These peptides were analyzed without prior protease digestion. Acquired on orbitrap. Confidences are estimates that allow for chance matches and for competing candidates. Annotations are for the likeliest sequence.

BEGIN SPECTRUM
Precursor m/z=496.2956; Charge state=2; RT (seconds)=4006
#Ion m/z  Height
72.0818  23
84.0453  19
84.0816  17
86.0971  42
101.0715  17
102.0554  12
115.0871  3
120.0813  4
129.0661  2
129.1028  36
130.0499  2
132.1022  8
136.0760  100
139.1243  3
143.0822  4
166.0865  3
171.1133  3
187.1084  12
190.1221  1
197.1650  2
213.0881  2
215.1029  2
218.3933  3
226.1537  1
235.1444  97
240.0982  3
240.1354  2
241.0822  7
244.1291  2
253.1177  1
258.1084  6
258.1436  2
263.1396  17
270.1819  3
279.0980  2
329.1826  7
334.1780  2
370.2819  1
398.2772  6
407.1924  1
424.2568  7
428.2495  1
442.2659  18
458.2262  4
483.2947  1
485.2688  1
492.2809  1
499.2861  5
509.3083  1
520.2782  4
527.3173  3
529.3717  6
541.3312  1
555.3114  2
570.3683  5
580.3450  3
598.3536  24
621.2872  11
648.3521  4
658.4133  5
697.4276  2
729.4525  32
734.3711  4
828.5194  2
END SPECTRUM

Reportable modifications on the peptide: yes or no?
No, none to report.

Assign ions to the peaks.
72.0818 imm(V), 84.0453 imm(E-H2O), 84.0816 imm(K-NH3), 86.0971 imm(L/I), 102.0554 imm(E), 132.1022 y1, 136.0760 imm(Y), 171.1133 internal VA, 235.1444 a2, 240.1354 internal EK-H2O, 258.1436 internal EK, 263.1396 b2, 270.1819 y3-H2O, 329.1826 internal AEK, 334.1780 b3, 398.2772 internal KIGV, 428.2495 internal VAEK, 442.2659 internal AEKI, 529.3717 y5, 658.4133 y6, 729.4525 y7, 828.5194 y8

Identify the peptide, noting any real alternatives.
YVAEKIGVI (99%)

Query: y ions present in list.
y1, y5, y6, y7 and y8.

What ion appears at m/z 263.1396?
What appears at m/z 263.1396 is b2, namely the first 2 residues (YV), charge 1+.

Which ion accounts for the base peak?
At m/z 136.0760: imm(Y), corresponding to the immonium ion of tyrosine.

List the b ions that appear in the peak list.
b2 and b3.